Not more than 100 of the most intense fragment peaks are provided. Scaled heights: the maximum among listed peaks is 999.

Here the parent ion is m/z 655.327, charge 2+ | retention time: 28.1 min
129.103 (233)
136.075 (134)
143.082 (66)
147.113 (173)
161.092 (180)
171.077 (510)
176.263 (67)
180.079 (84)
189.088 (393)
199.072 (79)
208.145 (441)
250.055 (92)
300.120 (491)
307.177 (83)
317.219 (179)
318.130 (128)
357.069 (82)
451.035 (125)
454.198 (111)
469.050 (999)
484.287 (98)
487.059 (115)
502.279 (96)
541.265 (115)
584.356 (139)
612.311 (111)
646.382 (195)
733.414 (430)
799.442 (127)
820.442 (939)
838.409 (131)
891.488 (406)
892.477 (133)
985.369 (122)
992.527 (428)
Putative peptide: TSETASSTIDGLK, 99%
Modifications: none
Chemical formula: C53H92N14O24
Calculated monoisotopic mass: 1308.6409 Da
Bonds covered: 8 of 12
Organism: Homo sapiens
Explained peaks: {"147.11": "y(1)+ +K", "317.22": "y(3)+ +GL", "646.38": "y(6)+ +TID", "733.41": "y(7)+ +S", "820.44": "y(8)+ +S", "891.49": "y(9)+ +A", "992.53": "y(10)+ +T", "189.09": "b(2)+ +TS", "318.13": "b(3)+ +E", "129.10": "y(1)-H2O+", "171.08": "b(2)-H2O+", "300.12": "b(3)-H2O+", "161.09": "a(2)+"}

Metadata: The sample was prepared from Homo sapiens. The technique used to fragment the peptides was HCD.